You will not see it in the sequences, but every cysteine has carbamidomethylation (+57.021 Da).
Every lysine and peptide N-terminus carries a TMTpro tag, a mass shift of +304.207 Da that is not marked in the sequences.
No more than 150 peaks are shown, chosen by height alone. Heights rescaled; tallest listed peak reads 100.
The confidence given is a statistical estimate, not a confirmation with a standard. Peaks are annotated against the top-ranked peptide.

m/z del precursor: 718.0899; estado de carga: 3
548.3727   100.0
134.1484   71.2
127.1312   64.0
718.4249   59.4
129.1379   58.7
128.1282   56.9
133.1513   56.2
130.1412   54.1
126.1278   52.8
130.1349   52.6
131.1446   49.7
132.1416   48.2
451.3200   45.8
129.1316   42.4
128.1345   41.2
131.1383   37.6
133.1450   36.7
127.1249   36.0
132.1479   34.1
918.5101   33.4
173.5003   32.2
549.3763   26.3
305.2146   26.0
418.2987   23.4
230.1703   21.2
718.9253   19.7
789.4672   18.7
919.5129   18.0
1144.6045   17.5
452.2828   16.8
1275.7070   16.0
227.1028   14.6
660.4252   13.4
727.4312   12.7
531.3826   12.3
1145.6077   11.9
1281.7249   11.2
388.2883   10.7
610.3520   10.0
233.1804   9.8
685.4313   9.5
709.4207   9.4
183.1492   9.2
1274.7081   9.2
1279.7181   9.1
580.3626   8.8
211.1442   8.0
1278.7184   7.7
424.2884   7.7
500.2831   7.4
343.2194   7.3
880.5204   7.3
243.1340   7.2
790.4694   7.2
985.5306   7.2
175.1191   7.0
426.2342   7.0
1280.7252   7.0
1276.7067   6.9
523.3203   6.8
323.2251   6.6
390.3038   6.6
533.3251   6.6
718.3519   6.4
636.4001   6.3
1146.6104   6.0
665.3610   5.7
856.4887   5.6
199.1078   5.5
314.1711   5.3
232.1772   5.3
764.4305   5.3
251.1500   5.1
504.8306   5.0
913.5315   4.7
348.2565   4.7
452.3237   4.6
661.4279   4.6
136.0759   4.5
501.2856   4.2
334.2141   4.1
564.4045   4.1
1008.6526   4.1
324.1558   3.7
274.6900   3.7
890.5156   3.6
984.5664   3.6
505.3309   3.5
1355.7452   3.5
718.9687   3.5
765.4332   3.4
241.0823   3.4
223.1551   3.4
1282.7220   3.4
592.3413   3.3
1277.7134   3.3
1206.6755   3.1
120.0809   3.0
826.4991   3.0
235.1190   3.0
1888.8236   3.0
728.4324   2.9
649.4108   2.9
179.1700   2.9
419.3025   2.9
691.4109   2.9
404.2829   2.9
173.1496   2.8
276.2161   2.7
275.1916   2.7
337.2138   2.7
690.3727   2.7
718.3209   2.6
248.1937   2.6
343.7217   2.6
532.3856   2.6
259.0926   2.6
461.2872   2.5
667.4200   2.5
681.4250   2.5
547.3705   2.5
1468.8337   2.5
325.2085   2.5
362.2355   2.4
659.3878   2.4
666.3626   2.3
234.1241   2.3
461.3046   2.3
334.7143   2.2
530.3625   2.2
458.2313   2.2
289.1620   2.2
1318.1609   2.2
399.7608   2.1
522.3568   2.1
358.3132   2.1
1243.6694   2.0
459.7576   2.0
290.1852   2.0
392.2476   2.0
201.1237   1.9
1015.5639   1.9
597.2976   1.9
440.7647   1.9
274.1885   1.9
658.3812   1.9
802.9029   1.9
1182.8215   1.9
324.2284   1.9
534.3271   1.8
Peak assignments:
m/z 451.32: y1 +K
m/z 548.37: y2 +P
m/z 274.69: y2++
m/z 685.43: y3 +H
m/z 343.22: y3++
m/z 399.76: y4++ +L
m/z 1008.65: y6 +PL
m/z 504.83: y6++
m/z 418.30: b1 +L
m/z 531.38: b2 +L
m/z 660.43: b3 +E
m/z 789.47: b4 +E
m/z 918.51: b5 +E
m/z 1015.56: b6 +P
m/z 1144.60: b7 +E
m/z 530.36: y2-H2O
m/z 667.42: y3-H2O
m/z 390.30: a1
m/z 890.52: a5
m/z 324.16: int. PEP
m/z 324.23: int. PLL
m/z 461.29: int. PLLH
m/z 305.21: tag ion
m/z 126.13: tag reporter
m/z 127.12: tag reporter
m/z 127.13: tag reporter
m/z 128.13: tag reporter
m/z 128.13: tag reporter
m/z 129.13: tag reporter
m/z 129.14: tag reporter
m/z 130.13: tag reporter
m/z 130.14: tag reporter
m/z 131.14: tag reporter
m/z 131.14: tag reporter
m/z 132.14: tag reporter
m/z 132.15: tag reporter
m/z 133.15: tag reporter
m/z 133.15: tag reporter
m/z 134.15: tag reporter
m/z 275.19: y2++ 13C
m/z 343.72: y3++ 13C
m/z 419.30: b1 13C
m/z 452.32: y1 13C
m/z 505.33: y6++ 13C
m/z 532.39: b2 13C
m/z 549.38: y2 13C
m/z 661.43: b3 13C
m/z 790.47: b4 13C
m/z 919.51: b5 13C
m/z 1145.61: b7 13C
m/z 1146.61: b7 13C2
Proposed sequence: LLEEEPEPLLHPK (very strong, 99%)
PTMs: only the fixed ones; Elemental formula: C87[13C]14H164N18[15N]4O28; Calculated mass: 2151.2437 Da; Error: +2.0 ppm; Explained intensity: 67%; Protein: 5-azacytidine induced gene 1 (Predicted), isoform CRA_a (Cep131, A6HLA8); Species: Rattus norvegicus; Measured neutral mass: 2151.248 Da; Order not fixed by the main ion series: P8-L9

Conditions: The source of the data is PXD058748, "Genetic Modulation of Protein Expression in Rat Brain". The sample was prepared from Rattus norvegicus. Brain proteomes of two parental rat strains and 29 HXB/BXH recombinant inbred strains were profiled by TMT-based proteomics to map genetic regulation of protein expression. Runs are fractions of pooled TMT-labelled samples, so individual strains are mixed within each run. Experimental condition: material: whole brain. Protease for the digest: trypsin. Fragment spectra were generated by HCD and measured on Orbitrap Fusion.